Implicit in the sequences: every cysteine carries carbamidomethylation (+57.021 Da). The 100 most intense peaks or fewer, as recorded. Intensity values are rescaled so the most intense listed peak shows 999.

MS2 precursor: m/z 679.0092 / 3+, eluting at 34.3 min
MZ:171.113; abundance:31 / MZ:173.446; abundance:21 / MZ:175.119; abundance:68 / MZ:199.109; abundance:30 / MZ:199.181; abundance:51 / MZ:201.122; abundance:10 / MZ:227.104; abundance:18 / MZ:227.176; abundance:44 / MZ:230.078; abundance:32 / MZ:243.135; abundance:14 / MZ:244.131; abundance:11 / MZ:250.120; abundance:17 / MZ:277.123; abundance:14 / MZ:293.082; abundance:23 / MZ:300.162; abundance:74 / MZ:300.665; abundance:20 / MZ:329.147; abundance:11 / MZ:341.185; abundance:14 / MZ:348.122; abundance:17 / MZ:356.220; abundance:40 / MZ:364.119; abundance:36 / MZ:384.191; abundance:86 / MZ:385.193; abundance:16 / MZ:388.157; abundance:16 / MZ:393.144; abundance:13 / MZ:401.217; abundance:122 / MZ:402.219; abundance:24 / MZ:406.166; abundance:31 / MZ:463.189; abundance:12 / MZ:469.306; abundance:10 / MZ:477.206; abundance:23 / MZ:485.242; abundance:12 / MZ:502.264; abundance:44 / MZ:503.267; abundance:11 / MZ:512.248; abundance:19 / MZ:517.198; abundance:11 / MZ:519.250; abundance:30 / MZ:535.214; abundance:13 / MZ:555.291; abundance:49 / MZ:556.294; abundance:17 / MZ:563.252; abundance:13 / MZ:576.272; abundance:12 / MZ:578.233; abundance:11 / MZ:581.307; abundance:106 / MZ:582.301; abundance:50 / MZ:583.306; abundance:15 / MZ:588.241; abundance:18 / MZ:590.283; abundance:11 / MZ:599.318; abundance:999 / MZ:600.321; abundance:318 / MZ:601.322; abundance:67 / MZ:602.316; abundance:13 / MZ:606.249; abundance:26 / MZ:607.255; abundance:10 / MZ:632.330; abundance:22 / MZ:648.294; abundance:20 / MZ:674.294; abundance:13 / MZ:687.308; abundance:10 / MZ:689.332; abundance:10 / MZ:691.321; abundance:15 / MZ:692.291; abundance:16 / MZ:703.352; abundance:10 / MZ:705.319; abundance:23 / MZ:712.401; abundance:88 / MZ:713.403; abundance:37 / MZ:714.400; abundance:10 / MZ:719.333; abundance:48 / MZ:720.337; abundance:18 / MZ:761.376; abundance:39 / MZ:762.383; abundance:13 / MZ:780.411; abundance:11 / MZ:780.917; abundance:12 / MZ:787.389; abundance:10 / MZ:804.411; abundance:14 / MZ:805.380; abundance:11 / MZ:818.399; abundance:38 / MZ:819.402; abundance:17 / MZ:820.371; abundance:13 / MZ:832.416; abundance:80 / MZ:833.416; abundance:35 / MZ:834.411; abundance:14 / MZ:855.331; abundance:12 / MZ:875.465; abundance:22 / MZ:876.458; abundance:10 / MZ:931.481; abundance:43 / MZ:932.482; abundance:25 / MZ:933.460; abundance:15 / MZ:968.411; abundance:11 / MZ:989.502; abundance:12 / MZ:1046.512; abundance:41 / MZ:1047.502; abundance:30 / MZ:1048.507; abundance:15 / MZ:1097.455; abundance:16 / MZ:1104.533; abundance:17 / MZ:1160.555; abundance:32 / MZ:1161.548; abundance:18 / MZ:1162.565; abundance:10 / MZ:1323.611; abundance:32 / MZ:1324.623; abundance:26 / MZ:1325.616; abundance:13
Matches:
1) ILELM[Dioxidation]EAVDNYIPTPER (probable)
Modified residues: dioxidation on M5 | Elemental formula: C89H143N21O31S | Monoisotopic mass: 2033.9980 Da | Explained intensity: 79% | Protein match: Elongation factor Tu (tuf, Q8R603) | Position in protein: 189-205 | Observed mass: 2034.006 Da | Stretches of unproven order: P15-E16
Identified fragments: 599.32 -> y5; 600.32 -> y5 isotope; 401.22 -> y3; 581.31 -> y5-H2O; 712.40 -> y6; 384.19 -> y3-NH3; 832.42 -> b7; 300.16 -> y5 2+; 175.12 -> y1; 601.32 -> y5 2nd isotope; 199.18 -> a2; 502.26 -> y4; 227.18 -> b2; 931.48 -> b8; 1046.51 -> b9; 356.22 -> b3; 761.38 -> b6; 713.40 -> y6 isotope; 364.12 -> internal M[Dioxidation]EA; 833.42 -> b7 isotope; 1323.61 -> b11; 230.08 -> internal DN; 1160.56 -> b10; 406.17 -> internal ELM[Dioxidation]; 171.11 -> internal AV; 199.11 -> internal PT; 519.25 -> internal LELM[Dioxidation]; 1324.62 -> b11 isotope; 932.48 -> b8 isotope; 402.22 -> y3 isotope; 477.21 -> internal LM[Dioxidation]EA; 293.08 -> internal M[Dioxidation]E; 875.47 -> y7; 632.33 -> b5; 300.67 -> y5 2+ isotope; 227.10 -> internal PE; 1161.55 -> b10 isotope; 1104.53 -> y9; 388.16 -> internal ELM[Dioxidation]-H2O; 385.19 -> y3-NH3 isotope; 277.12 -> internal LM[Dioxidation]; 243.14 -> internal LE; 762.38 -> b6 isotope; 1325.62 -> b11 2nd isotope; 393.14 -> internal DNY; 463.19 -> internal M[Dioxidation]EAV; 989.50 -> y8; 485.24 -> y4-NH3; 329.15 -> internal VDN; 503.27 -> y4 isotope; 714.40 -> y6 2nd isotope; 469.31 -> b4

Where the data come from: The sample material stems from Fusobacterium nucleatum subsp. nucleatum ATCC 23726. Conditions of this sample: strain: ATCC 23726. The protease used was trypsin. The spectra come from Orbitrap Fusion, and fragmentation was by HCD.